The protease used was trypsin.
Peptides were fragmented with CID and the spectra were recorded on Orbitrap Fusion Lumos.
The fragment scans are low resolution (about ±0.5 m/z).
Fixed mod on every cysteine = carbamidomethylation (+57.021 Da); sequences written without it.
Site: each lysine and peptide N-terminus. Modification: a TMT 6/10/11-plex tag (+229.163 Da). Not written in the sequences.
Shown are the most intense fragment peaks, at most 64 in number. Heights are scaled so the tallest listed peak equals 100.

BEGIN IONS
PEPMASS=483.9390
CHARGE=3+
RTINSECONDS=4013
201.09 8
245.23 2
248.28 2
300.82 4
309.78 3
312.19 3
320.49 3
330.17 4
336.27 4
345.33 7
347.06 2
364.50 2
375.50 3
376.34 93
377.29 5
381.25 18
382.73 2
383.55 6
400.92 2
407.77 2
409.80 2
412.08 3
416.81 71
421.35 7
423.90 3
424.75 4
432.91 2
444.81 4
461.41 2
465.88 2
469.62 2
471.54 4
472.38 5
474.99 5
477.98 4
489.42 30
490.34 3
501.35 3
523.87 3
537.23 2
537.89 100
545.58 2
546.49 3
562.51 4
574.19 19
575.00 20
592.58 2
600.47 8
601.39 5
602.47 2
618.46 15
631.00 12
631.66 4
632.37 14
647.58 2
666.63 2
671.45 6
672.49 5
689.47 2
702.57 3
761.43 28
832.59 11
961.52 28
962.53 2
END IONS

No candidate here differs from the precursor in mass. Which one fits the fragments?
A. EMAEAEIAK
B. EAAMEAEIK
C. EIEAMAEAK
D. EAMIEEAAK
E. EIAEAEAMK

Option: B; peptide: EAAMEAEIK.

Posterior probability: 0.99
Fragment ions: 309.78 [y3++] | 345.33 [y4++] | 376.34 [y1] | 377.29 [y1 M+1] | 381.25 [b5++] | 416.81 [b6++] | 489.42 [y2] | 490.34 [y2 M+1] | 501.35 [b3] | 537.89 [b8++] | 546.49 [y8++] | 600.47 [y3-H2O] | 618.46 [y3] | 632.37 [b4] | 671.45 [y4-H2O] | 689.47 [y4] | 761.43 [b5] | 832.59 [b6] | 961.52 [b7] | 962.53 [b7 M+1]